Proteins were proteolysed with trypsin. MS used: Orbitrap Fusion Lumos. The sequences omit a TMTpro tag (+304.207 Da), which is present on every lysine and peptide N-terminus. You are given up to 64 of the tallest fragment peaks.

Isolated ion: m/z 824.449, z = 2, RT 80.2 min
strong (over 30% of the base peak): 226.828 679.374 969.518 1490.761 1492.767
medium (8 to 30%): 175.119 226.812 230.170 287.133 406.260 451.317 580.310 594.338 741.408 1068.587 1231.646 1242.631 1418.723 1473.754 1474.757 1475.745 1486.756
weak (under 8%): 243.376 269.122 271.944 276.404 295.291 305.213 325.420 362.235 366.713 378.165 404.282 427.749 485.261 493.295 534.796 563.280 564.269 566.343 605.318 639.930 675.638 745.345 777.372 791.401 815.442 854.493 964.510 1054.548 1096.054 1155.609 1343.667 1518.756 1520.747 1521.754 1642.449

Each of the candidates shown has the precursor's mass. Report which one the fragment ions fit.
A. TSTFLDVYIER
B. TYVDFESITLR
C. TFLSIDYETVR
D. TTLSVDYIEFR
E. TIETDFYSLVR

TSTFLDVYIER, option A. Ion types: b and y; matched: 15 for A, 4 for B, 4 for C, 4 for D and 4 for E.

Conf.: 0.99
What each peak is: 175.119 -> y1; 287.133 -> y2-NH3; 305.213 -> intact tag; 378.165 -> internal DVY; 406.260 -> b1; 493.295 -> b2; 563.280 -> y4-NH3; 566.343 -> a3; 580.310 -> y4; 594.338 -> b3; 679.374 -> y5; 741.408 -> b4; 777.372 -> y6-NH3; 815.442 -> prec-H2O^2; 854.493 -> b5; 969.518 -> b6; 1054.548 -> y8; 1068.587 -> b7; 1155.609 -> y9; 1231.646 -> b8; 1242.631 -> y10; 1473.754 -> b10; 1474.757 -> b10 M+1